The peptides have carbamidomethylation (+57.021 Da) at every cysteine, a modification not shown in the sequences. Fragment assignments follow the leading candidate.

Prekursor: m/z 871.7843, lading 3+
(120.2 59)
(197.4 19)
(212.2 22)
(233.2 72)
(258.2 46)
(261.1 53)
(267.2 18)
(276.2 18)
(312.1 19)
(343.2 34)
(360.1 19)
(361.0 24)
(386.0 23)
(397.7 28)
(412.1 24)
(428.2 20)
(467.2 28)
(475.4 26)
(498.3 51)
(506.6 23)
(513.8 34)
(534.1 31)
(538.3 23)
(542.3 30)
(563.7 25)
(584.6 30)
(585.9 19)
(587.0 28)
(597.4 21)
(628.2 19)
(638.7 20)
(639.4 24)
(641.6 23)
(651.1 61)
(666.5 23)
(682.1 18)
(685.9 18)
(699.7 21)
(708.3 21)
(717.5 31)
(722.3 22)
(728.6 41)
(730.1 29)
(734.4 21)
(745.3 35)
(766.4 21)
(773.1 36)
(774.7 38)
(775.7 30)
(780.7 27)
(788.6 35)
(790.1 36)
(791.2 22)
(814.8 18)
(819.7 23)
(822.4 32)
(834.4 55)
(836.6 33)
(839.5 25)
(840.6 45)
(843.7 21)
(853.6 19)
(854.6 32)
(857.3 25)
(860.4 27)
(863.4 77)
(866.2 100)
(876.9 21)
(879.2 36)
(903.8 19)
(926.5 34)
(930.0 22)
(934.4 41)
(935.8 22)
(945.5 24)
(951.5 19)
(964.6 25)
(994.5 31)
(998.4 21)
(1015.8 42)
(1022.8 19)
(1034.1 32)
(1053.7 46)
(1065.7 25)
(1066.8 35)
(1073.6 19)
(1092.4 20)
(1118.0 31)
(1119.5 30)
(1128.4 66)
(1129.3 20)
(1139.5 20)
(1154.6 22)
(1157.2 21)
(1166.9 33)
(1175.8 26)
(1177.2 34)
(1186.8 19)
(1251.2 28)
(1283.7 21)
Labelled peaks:
276.2	y2
766.4	y6
951.5	y8
1066.8	y9
534.1	y9^2
651.1	y11^2
879.2	y15^2
998.4	y17^2
699.7	y18^3
1092.4	y19^2
728.6	y19^3
1177.2	y21^2
834.4	y22^3
1053.7	b10
1166.9	b11
774.7	b14^2
839.5	b8-H2O
233.2	a2
866.2	parent-H2O^3
120.2	Imm-F
Peptide: LFVASTHTPVLFFSDQGQAYKEK (confidence 99%)
Calculated monoisotopic mass: 2612.3275 Da
Intensity explained: 26%
Bonds covered: 13 of 22
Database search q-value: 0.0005
Source protein: DNA gyrase subunit A (gyrA, A0A1P8QMZ6)
Location: 583-605
Protein's organism: Methylorubrum extorquens
Order taken from the database: V3-A4, H7-T8, P9-V10, F13-S14, Q16-G17, Q18-K21, E22-K23

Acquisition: The specimen is from Methylorubrum extorquens PA1. Recorded for this sample: strain: PA1; material: bacterial cells; setting: in planta (Arabidopsis thaliana phyllosphere). The digest was prepared with trypsin. Data were collected with HCD fragmentation on Orbitrap Fusion. Fragment masses are of low resolution, good to about 0.5 m/z.